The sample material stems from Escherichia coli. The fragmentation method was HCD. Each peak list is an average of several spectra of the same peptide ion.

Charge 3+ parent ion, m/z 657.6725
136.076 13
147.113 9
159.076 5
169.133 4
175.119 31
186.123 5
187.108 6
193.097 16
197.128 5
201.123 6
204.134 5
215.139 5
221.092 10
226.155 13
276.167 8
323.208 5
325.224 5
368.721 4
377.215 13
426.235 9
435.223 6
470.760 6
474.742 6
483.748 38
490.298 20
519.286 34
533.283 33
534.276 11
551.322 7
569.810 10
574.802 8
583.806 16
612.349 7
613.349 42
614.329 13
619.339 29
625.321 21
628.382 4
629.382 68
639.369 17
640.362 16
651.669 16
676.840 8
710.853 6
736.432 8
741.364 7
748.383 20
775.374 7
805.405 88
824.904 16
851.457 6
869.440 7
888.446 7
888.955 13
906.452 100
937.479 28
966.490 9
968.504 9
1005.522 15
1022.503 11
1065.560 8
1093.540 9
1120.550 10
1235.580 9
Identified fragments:
  159.076 internal TG
  175.119 y1
  186.123 internal GK
  197.128 internal LT-H2O
  201.123 internal VT
  215.139 internal LT
  226.155 internal PK
  276.167 y2
  323.208 b3
  325.224 internal PKV
  368.721 b7 2+
  377.215 y3
  426.235 b8 2+
  474.742 b9-H2O 2+
  483.748 b9 2+
  490.298 y4
  533.283 b10 2+
  551.322 b5
  574.802 b11-H2O 2+
  583.806 b11 2+
  619.339 y5
  625.321 y17 3+
  651.669 precursor-H2O 3+
  676.840 b13 2+
  710.853 y13 2+
  736.432 b7
  741.364 b14 2+
  748.383 y6
  775.374 y14 2+
  805.405 y7
  824.904 y15 2+
  851.457 b8
  888.446 y8-H2O
  888.955 y16 2+
  906.452 y8
  937.479 y17 2+
  966.490 b9
  1005.522 y9
  1065.560 b10
  1120.550 y10
  1235.580 y11
Top candidate: PPKVEGKDDVTGEELTTR
Confidence: firm
Calculated monoisotopic mass: 1969.9956 Da
Intensity explained: 67%
Taxon: Escherichia coli